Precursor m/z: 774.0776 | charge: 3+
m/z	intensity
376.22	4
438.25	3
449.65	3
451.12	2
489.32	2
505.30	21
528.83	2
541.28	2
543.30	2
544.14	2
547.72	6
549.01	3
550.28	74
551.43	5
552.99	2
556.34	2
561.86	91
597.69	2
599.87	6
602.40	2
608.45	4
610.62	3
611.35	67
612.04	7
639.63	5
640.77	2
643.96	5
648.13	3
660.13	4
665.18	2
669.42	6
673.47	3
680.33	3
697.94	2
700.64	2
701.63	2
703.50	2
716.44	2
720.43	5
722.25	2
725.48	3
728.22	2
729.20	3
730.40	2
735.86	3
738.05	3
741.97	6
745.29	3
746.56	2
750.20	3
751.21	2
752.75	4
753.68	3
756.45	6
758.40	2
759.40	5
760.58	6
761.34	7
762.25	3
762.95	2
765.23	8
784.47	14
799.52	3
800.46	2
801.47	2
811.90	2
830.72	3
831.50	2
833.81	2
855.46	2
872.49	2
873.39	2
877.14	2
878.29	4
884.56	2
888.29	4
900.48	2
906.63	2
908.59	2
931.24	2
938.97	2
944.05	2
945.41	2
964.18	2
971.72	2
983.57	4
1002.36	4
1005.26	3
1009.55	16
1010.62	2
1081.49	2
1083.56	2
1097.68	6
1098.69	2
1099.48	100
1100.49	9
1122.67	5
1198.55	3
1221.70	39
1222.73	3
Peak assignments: 888.29 [y9], 1002.36 [y11], 1099.48 [y12], 550.28 [y12^2+], 1198.55 [y13], 599.87 [y13^2+], 720.43 [y15^2+], 556.34 [b3], 669.42 [b4], 784.47 [b5], 1009.55 [b7], 505.30 [b7^2+], 1122.67 [b8], 561.86 [b8^2+], 1221.70 [b9], 611.35 [b9^2+], 1010.62 [b7 M+1], 1100.49 [y12 M+1], 1222.73 [b9 M+1]
ID: (tmt)-NVLLDPQLVPGGGASEM(ox)AVAH (almost certain, 99%)
Mods: a TMT 6/10/11-plex tag on the N-terminus and oxidation on M17 | Formula: C98[13C]4H167N26[15N]O32S | Explained intensity: 67% | Backbone bonds with an ion: 9 of 20 | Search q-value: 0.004 | Organism: Homo sapiens | Measured neutral mass: 2319.211 Da | Order taken from the database: N1-L3, G13-H21

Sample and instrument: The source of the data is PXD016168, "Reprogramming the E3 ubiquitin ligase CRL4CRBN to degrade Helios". Taxon: Homo sapiens. Experimental condition: run type: fraction series; strain: Jurkat; material: cells; health: T-cell acute lymphoblastic leukemia cell line; time: 4 hours; tmt channels: vehicle (DMSO) x3, ALV1 1 µM, ALV2 1 µM; fraction: 1. Digest: trypsin. Which instrument and fragmentation? Orbitrap Fusion Lumos and CID. Fragment masses are of low resolution, good to about 0.5 m/z.